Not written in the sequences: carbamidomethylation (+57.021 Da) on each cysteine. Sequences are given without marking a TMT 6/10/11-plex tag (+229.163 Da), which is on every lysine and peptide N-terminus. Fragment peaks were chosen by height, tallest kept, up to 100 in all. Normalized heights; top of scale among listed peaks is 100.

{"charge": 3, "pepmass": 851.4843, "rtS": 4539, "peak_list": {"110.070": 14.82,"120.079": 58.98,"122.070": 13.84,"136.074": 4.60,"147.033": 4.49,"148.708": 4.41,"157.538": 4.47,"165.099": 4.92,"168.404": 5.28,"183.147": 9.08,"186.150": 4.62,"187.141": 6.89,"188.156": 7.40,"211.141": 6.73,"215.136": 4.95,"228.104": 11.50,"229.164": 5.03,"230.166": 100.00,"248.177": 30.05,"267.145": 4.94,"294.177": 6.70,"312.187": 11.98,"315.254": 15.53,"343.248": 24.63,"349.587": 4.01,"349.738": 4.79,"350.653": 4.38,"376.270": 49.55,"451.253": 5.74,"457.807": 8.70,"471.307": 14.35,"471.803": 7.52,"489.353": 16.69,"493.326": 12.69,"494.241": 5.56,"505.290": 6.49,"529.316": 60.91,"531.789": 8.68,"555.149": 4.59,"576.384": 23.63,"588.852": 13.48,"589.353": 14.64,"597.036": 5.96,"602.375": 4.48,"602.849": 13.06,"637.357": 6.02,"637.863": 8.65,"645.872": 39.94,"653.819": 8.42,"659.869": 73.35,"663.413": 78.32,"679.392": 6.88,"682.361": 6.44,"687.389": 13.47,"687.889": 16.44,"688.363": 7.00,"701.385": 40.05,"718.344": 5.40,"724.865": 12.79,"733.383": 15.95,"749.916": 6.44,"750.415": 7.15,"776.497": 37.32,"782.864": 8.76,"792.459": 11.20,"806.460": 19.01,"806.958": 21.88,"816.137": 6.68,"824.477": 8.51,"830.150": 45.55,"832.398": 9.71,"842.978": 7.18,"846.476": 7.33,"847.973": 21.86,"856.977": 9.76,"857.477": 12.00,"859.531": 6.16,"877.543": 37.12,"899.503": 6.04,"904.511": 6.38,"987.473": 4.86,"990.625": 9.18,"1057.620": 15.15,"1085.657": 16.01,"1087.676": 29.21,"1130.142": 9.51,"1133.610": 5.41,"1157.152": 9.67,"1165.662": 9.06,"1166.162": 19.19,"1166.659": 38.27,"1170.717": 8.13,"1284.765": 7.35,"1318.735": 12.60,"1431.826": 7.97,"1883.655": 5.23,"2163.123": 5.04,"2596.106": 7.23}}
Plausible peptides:
  LQGGKDFNM[Oxidation]PLTISSLK (very strong)
Mods: oxidation on M9; Elemental formula: C106[13C]12H197N24[15N]3O32S; Calculated mass: 2551.4652 Da; Precursor mass error: -13.4 ppm; Matched intensity: 52%; Protein: PDZ and LIM domain protein 5 (Pdlim5, Q8CI51); Position in protein: 18-34; Taxon: Mus musculus; Stretches of unproven order: G3-K5
Fragment assignments:
y1 376.270
y2 489.353
y3 576.384
y4 663.413
y5 776.497
y6 877.543
y7 990.625
y8 1087.676
b1 343.248
b2 471.307
b5++ 471.803
b6 1057.620
b6++ 529.316
b7++ 602.849
b8 1318.735
b8++ 659.869
b9++ 733.383
y6-H2O 859.531
y9-CH4SO 1170.717
y11-CH4SO 1431.826
a1 315.254
prec-CH4SO+++ 830.150
int PLT-H2O 294.177
int PLT 312.187
Imm-F 120.079
whole tag 230.166

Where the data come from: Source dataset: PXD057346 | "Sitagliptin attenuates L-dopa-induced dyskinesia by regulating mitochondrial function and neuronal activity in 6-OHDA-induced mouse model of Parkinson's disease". The sample under study is from Mus musculus. Sample details: run type: fraction series; material: striatum; mixed conditions: vehicle + L-dopa and sitagliptin + L-dopa; fraction: fraction 01. The peptides come from proteins digested with trypsin. Data were collected with HCD fragmentation on Orbitrap Exploris 240.